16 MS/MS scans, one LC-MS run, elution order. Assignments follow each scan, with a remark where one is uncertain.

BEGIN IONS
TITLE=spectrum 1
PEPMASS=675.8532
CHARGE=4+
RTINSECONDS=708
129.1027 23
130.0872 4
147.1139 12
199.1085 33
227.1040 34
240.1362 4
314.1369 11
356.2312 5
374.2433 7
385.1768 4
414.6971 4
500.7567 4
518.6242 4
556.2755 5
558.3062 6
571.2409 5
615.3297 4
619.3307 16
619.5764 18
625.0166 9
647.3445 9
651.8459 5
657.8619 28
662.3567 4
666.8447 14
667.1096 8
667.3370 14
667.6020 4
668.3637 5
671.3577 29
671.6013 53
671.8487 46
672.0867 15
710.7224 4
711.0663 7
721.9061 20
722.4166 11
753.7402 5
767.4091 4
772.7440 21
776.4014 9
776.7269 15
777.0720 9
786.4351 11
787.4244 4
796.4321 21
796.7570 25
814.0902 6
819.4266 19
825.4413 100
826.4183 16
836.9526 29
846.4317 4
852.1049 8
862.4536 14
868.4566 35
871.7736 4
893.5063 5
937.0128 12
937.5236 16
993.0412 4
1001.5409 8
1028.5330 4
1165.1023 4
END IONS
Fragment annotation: none made
Interpretation: unassigned
Neutral mass: 2699.384 Da

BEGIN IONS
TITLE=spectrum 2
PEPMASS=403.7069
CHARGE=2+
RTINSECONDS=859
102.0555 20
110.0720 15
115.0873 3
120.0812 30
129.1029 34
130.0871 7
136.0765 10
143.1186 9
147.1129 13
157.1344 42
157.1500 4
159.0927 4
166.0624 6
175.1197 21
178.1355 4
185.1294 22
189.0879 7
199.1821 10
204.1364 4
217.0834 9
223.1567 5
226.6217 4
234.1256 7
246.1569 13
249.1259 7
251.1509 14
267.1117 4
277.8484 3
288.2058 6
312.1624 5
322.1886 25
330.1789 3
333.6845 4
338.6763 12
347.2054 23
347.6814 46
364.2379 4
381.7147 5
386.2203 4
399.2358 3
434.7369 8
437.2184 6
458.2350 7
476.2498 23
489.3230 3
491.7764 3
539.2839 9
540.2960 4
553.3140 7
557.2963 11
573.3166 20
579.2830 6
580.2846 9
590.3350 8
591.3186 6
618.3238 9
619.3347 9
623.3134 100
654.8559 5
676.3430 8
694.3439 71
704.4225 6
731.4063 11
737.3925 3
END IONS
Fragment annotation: none made
Interpretation: not identified
Neutral mass: 805.399 Da

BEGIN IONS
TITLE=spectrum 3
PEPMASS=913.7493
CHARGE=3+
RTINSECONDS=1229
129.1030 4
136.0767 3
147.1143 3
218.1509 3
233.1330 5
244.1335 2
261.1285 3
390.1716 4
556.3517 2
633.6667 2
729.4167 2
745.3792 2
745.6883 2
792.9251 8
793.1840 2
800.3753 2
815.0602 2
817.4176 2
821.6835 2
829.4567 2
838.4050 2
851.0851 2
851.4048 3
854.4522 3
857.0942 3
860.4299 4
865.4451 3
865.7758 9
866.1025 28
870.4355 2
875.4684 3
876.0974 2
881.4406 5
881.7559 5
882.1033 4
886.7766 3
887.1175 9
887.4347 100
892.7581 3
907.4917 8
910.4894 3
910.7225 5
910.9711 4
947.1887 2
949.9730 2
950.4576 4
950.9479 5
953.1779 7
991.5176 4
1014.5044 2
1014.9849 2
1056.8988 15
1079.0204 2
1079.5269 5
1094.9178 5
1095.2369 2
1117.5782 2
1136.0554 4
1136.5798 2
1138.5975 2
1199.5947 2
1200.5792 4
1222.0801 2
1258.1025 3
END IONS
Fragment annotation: none made
Interpretation: no confident match
Neutral mass: 2738.226 Da

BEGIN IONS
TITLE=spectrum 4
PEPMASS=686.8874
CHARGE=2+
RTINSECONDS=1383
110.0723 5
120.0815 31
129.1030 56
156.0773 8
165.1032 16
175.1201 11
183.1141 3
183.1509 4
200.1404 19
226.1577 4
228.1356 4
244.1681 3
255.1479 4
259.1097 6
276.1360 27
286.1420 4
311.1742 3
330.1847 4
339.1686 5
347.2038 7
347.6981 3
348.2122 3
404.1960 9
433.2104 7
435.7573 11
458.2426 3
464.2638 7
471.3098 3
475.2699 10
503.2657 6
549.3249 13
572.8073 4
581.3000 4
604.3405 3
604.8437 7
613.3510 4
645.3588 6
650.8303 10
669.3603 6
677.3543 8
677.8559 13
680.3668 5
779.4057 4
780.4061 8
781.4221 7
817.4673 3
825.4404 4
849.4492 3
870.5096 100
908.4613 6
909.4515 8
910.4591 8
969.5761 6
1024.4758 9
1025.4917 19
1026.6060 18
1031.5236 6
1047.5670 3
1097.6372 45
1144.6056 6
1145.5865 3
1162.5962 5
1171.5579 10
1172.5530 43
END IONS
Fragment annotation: none made
Interpretation: no reliable match
Neutral mass: 1371.760 Da

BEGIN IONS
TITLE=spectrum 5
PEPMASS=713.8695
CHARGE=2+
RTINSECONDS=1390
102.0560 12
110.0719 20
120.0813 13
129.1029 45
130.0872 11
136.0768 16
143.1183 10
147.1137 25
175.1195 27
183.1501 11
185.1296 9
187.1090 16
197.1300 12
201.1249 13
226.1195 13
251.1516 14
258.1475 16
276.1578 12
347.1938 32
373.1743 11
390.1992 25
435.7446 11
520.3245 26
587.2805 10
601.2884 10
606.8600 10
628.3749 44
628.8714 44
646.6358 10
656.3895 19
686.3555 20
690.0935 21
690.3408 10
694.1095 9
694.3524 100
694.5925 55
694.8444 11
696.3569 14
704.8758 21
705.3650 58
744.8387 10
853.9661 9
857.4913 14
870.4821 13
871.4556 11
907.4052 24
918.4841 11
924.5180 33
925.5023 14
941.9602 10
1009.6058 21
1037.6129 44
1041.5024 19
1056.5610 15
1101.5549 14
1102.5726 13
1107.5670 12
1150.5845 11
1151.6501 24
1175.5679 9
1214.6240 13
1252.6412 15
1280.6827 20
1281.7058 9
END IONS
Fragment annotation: none made
Interpretation: no reliable match
Neutral mass: 1425.724 Da

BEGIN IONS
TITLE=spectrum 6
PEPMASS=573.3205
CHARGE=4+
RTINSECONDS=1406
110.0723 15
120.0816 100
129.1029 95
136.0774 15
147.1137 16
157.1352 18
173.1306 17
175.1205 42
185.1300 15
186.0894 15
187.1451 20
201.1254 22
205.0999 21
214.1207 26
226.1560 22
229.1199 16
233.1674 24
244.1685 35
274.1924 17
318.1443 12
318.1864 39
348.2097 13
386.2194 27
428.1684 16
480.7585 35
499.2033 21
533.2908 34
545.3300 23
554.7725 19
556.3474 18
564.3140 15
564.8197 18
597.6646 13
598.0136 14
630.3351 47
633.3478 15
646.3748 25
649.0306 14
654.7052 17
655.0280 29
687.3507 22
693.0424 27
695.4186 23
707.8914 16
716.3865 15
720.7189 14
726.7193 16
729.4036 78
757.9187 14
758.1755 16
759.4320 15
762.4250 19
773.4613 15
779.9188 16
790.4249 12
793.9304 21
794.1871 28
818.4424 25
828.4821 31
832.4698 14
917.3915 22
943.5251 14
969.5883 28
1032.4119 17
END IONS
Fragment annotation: none made
Interpretation: no peptide assigned
Neutral mass: 2289.253 Da

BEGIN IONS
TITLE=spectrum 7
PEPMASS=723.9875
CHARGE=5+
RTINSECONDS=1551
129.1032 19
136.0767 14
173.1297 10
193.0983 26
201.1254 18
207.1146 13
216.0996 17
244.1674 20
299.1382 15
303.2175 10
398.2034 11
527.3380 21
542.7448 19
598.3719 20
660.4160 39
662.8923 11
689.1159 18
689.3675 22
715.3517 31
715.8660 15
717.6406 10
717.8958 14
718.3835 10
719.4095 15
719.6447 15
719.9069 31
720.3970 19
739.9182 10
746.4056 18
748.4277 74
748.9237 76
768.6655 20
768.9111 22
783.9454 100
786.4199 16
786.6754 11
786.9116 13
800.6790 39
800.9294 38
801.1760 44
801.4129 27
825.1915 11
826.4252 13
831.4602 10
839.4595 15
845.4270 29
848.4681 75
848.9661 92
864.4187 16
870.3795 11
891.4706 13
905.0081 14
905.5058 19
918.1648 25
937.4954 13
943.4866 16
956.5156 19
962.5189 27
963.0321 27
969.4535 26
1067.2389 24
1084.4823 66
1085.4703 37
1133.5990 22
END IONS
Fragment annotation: none made
Interpretation: no reliable match
Neutral mass: 3614.901 Da

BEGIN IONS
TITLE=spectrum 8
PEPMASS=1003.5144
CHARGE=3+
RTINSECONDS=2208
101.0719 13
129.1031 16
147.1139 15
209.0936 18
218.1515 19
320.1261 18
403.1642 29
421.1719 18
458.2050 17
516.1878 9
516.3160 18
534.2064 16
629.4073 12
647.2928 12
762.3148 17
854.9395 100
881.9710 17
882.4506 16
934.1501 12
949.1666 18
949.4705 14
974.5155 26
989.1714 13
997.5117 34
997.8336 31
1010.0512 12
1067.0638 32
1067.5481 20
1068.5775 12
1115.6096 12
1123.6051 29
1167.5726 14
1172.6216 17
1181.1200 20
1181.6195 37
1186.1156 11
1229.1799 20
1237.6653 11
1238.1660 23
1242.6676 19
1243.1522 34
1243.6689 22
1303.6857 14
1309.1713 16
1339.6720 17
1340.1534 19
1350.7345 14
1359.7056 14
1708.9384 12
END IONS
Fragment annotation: none made
Interpretation: no reliable match
Neutral mass: 3007.521 Da

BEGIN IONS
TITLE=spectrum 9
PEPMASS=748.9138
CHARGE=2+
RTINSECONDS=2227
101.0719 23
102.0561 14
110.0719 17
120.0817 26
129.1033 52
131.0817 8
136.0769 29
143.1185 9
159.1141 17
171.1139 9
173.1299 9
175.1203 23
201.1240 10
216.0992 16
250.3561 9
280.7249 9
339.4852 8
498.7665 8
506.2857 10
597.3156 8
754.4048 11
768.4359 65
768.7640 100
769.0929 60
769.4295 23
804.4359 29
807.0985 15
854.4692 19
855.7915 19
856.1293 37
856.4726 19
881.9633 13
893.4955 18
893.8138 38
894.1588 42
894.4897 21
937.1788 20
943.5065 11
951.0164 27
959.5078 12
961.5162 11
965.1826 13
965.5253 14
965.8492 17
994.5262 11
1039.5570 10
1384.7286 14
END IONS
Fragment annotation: none made
Interpretation: unidentified
Neutral mass: 1495.813 Da

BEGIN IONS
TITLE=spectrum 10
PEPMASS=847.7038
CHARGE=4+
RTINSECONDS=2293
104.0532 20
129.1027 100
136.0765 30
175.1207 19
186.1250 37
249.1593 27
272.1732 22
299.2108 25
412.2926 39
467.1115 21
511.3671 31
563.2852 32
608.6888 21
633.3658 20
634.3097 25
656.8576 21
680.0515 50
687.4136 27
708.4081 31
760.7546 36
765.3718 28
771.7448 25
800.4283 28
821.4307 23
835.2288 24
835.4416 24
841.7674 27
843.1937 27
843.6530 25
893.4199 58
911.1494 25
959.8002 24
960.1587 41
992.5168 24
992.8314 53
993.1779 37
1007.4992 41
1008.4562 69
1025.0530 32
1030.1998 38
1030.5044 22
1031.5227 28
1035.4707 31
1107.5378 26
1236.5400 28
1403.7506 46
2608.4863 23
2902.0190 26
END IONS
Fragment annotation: none made
Interpretation: no confident match
Neutral mass: 3386.786 Da

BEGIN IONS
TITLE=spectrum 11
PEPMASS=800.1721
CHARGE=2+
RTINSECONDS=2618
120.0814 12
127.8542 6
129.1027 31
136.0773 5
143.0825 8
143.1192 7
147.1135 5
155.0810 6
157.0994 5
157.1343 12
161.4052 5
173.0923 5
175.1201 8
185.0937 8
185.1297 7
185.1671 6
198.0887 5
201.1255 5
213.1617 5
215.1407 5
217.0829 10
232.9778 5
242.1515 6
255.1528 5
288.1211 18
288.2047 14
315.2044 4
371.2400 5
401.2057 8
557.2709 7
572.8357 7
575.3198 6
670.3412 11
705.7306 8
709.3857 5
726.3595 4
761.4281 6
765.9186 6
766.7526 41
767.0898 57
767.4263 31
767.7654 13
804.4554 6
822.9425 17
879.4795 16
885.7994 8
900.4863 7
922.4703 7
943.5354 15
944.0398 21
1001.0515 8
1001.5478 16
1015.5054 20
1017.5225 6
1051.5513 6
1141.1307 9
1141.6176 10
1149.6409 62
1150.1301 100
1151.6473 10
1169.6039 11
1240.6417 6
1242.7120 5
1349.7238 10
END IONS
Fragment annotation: none made
Interpretation: unassigned
Neutral mass: 1598.330 Da

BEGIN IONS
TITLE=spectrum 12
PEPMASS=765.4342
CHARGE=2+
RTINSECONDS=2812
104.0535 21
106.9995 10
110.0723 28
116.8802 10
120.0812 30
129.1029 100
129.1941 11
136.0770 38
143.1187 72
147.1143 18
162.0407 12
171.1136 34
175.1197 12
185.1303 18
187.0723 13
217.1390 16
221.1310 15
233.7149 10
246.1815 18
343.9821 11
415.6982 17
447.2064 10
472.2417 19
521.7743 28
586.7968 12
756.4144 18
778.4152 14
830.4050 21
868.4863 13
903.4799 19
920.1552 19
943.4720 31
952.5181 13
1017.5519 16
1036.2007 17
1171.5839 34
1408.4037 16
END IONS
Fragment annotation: none made
Interpretation: none found
Neutral mass: 1528.854 Da

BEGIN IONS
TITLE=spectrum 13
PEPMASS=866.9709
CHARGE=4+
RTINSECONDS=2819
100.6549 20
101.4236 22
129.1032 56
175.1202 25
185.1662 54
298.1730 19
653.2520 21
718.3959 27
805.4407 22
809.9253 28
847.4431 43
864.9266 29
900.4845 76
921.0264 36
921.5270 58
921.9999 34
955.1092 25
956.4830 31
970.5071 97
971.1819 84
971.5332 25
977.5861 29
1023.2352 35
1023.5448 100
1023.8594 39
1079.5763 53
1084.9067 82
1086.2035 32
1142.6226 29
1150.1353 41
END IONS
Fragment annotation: none made
Interpretation: not identified
Neutral mass: 3463.854 Da

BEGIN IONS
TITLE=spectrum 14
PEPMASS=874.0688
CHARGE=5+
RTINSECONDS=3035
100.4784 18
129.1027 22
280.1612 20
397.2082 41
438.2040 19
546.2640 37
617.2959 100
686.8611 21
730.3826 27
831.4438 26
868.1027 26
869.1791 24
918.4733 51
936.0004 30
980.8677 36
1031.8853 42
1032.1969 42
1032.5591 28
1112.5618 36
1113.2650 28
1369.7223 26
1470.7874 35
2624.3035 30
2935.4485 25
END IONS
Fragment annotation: none made
Interpretation: no confident match
Neutral mass: 4365.308 Da

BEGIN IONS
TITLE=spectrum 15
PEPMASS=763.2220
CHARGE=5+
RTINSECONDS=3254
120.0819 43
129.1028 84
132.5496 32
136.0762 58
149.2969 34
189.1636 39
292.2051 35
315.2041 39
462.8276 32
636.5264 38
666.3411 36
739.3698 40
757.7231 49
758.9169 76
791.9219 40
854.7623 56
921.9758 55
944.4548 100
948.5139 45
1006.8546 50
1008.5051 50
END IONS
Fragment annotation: none made
Interpretation: no reliable match
Neutral mass: 3811.074 Da

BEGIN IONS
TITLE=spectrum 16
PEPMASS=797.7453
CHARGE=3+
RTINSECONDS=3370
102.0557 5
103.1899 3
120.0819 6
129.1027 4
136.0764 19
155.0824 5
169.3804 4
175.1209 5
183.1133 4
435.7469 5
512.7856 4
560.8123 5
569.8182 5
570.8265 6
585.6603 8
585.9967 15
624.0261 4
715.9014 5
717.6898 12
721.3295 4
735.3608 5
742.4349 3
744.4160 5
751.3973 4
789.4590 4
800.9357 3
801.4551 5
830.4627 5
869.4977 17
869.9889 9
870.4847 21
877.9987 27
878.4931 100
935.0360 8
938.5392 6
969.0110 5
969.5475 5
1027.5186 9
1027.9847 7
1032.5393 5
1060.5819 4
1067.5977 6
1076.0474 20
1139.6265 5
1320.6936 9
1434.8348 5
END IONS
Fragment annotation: none made
Interpretation: no confident match
Neutral mass: 2390.214 Da

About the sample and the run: The analysed material came from Acididesulfobacillus acetoxydans. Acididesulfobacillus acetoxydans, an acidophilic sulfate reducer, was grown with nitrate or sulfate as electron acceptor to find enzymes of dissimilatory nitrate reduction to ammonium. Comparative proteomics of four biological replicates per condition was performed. The sample: strain: DSM 29876; material: cells; medium: anoxic basal medium with glycerol and yeast extract; time: mid-exponential phase; treatment: sulfate as electron acceptor (20 mM sulfate). The enzyme used for digestion was trypsin. The fragmentation method was HCD, and the measurements were made on Orbitrap Exploris 480.